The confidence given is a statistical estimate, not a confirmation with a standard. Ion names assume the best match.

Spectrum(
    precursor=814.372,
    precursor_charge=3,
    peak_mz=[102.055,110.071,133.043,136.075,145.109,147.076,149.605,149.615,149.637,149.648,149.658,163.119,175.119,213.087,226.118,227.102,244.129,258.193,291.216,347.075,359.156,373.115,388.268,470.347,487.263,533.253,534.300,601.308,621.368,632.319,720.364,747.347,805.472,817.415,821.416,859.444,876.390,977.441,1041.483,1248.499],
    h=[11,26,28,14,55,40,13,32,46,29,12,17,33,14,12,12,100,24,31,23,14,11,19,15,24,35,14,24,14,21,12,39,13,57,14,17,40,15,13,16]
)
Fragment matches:
y1: 291.216
y3: 534.300
y5: 720.364
y6: 817.415
y7: 977.441
b3: 533.253
b4: 632.319
b5: 747.347
b6: 876.390
b9-H2O: 1248.499
imm E: 102.055
imm C(cam): 133.043
tag ion: 145.109
Best match: [iTRAQ4plex]-C[Carbamidomethyl]LDVDEC[Carbamidomethyl]ETVVC[Carbamidomethyl]PGENEK[iTRAQ4plex] (highly likely)
Modified residues: an iTRAQ 4-plex tag on the N-terminus, carbamidomethylation on C1, carbamidomethylation on C7, carbamidomethylation on C12 and an iTRAQ 4-plex tag on K18
Elemental formula: C93[13C]6H161N25[15N]2O38S3
Calculated mass: 2440.0800 Da
Matched intensity: 37%
Bond coverage: 9 of 17
From protein: Protein disulfide isomerase Creld1 (Creld1, Q91XD7)
Protein positions: 303-320
Taxon: Mus musculus
Precursor neutral mass: 2440.094 Da
Residues whose order the peaks leave open: C1-D3, C7-V11, G14-E15, N16-E17

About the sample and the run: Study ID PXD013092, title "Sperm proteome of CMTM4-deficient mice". Material from Mus musculus was analysed. Pooled sperm proteins reduced with DTT, alkylated with iodoacetamide, trypsin digested overnight, iTRAQ labelled; analysed on a Q Exactive. Sample details: material: sperm; itraq mix: Cmtm4 knockout and wild type. Protein cleavage by trypsin. MS used: Q Exactive.